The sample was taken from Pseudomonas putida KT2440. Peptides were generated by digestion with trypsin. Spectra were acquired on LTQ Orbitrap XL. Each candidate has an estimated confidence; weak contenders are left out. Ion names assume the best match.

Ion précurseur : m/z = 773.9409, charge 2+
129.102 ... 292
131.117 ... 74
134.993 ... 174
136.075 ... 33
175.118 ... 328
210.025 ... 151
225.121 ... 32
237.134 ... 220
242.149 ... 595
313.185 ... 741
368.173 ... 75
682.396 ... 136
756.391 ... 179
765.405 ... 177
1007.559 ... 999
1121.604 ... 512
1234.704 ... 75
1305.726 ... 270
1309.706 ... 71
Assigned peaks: 175.118 y1, 682.396 y6, 1007.559 y9, 1121.604 y10, 1305.726 y12, 242.149 b2, 313.185 b3, 225.121 b2-NH3
Putative peptide: LQAINPEVSLVAHR (90%)
Calculated monoisotopic mass: 1545.8627 Da | Intensity explained: 70% | Taxon: Pseudomonas putida | Measured neutral mass: 1545.867 Da | Order not fixed by the main ion series: L1-Q2, P6-V8, S9-H13